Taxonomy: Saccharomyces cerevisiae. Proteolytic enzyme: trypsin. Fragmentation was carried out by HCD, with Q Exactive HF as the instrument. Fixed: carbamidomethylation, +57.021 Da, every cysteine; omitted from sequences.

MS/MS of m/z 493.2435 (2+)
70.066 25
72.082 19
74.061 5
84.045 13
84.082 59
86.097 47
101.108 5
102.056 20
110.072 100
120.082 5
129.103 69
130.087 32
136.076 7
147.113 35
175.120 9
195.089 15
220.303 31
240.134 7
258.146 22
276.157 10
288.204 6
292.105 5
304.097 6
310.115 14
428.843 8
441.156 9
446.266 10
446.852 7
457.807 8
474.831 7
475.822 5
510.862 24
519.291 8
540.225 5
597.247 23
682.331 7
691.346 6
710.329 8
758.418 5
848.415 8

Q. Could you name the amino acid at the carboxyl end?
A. Lysine (K)

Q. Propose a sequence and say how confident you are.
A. HGDMVGLEK
Reliability: 0.99
Competing matches: nothing close

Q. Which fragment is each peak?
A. 110.072 (imm(H)) | 129.103 (y1-H2O) | 84.082 (imm(K-NH3)) | 86.097 (imm(L/I)) | 147.113 (y1) | 130.087 (y1-NH3) | 597.247 (b6) | 258.146 (y2-H2O) | 102.056 (imm(E)) | 72.082 (imm(V)) | 195.089 (b2) | 310.115 (b3) | 84.045 (imm(E-H2O)) | 446.266 (y4) | 276.157 (y2) | 441.156 (b4) | 848.415 (y8) | 710.329 (b7) | 304.097 (int. GDM) | 540.225 (b5) | 101.108 (imm(K)) | 292.105 (b3-H2O)